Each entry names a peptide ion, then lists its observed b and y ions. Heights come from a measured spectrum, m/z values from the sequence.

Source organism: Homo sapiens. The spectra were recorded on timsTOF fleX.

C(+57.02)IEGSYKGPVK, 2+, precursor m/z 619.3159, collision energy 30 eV
274.122	503 b2
400.255	823 y4
403.165	518 b3
528.350	418 y5
691.414	418 y6
778.446	177 y7
835.467	1000 y8
895.398	426 b8
964.510	362 y9
1077.594	199 y10
1091.519	71 b10

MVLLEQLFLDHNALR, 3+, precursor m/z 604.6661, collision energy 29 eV
363.188	708 y6 2+
678.357	396 y11 2+
714.385	299 b6
725.369	319 y6
734.899	632 y12 2+
791.441	1000 y13 2+
838.453	215 y7
840.975	444 y14 2+
985.521	292 y8
1098.605	146 y9
1468.791	528 y12

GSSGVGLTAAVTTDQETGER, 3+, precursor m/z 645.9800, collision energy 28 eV
360.170	642 y6 2+
361.183	617 y3
388.183	600 b5
445.204	717 b6
462.231	675 y4
468.207	683 y8 2+
518.731	692 y9 2+
558.288	358 b7
568.265	575 y10 2+
591.273	450 y5
603.784	942 y11 2+
639.302	433 y12 2+
659.336	300 b8
689.826	1000 y13 2+
719.332	458 y6
730.373	967 b9
774.879	667 y15 2+
801.410	725 b10
834.359	617 y7
852.924	583 y17 2+
900.479	408 b11
935.406	933 y8
1001.526	375 b12
1036.454	400 y9
1135.523	467 y10
1206.560	167 y11